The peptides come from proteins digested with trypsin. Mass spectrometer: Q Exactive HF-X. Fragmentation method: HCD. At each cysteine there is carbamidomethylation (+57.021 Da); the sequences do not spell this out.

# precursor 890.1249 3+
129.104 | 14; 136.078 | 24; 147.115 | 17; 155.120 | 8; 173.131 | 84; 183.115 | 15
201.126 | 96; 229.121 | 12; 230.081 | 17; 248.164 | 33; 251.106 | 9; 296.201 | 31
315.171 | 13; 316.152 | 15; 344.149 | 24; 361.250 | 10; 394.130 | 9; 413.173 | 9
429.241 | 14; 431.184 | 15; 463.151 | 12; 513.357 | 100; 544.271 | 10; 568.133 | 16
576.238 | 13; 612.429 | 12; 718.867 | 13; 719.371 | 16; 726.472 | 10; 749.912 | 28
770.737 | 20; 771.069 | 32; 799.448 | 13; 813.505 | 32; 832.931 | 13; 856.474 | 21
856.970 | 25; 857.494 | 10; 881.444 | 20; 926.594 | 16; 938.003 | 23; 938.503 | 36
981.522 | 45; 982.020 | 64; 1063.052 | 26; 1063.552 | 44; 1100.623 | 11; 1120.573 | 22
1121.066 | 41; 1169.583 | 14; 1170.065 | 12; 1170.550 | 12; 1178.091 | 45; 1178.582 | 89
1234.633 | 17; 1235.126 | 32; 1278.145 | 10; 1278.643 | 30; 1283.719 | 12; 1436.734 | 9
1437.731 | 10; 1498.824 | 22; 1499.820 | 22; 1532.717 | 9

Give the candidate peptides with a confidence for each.
LSIDDYSYNVSQNNELSNVPLRK
Assignment confidence: 99%

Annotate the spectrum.
129.104 = y1-H2O; 136.078 = immonium Y; 147.115 = y1; 173.131 = a2; 183.115 = b2-H2O; 201.126 = b2; 229.121 = internal-ID; 251.106 = internal-YS; 296.201 = b3-H2O; 315.171 = internal-VSQ; 344.149 = internal-IDD; 394.130 = internal-DDY; 429.241 = b4; 431.184 = internal-SIDD; 513.357 = y4; 544.271 = b5; 612.429 = y5; 726.472 = y6; 749.912 = y13++; 799.448 = y14++; 813.505 = y7; 856.474 = y15++; 856.970 = y15++ iso1; 926.594 = y8; 938.003 = y16++; 938.503 = y16++ iso1; 981.522 = y17++; 982.020 = y17++ iso1; 1063.052 = y18++; 1063.552 = y18++ iso1; 1120.573 = y19++; 1121.066 = y19++ iso1; 1169.583 = y20-NH3++; 1170.550 = b10; 1178.091 = y20++; 1178.582 = y20++ iso1; 1234.633 = y21++; 1235.126 = y21++ iso1; 1278.145 = y22++; 1278.643 = y22++ iso1; 1283.719 = y11; 1498.824 = y13; 1499.820 = y13 iso1

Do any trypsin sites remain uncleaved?
Number missed: 1, directly after R22.